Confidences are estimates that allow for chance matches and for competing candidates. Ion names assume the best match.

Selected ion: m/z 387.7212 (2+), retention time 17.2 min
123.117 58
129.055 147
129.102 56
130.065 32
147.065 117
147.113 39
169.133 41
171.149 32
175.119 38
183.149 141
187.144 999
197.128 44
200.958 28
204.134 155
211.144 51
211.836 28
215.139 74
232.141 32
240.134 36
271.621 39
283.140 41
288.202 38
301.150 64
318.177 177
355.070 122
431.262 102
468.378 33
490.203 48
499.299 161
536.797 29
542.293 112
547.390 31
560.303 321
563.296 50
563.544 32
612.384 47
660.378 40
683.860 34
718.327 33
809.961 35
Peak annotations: 147.113 = y1 +K; 204.134 = y2 +G; 318.177 = y3 +N; 431.262 = y4 +I; 560.303 = y5 +E; 215.139 = b2 +TI; 129.102 = y1-H2O; 301.150 = y3-NH3; 542.293 = y5-H2O; 197.128 = b2-H2O; 187.144 = a2
Proposed sequence: TIEINGK, near certain
PTMs: none | Molecular formula: C33H59N9O12 | Theoretical neutral mass: 773.4283 Da | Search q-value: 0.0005 | Organism: Candidatus Thiodictyon

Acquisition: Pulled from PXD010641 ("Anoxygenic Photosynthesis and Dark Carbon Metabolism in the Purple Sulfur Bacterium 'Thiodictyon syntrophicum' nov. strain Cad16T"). The sample was obtained from Candidatus Thiodictyon syntrophicum str. Cad16. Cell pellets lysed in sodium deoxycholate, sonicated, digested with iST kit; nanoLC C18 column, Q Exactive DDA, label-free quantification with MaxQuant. Conditions of this sample: strain: Cad16T; genome: GCA_002813775.1; material: cells from in situ dialysis bag culture; medium: autotrophic Pfennig's medium II; setting: Lake Cadagno chemocline, in situ. The proteins were cleaved with trypsin. Instrument and fragmentation method: Q Exactive, HCD.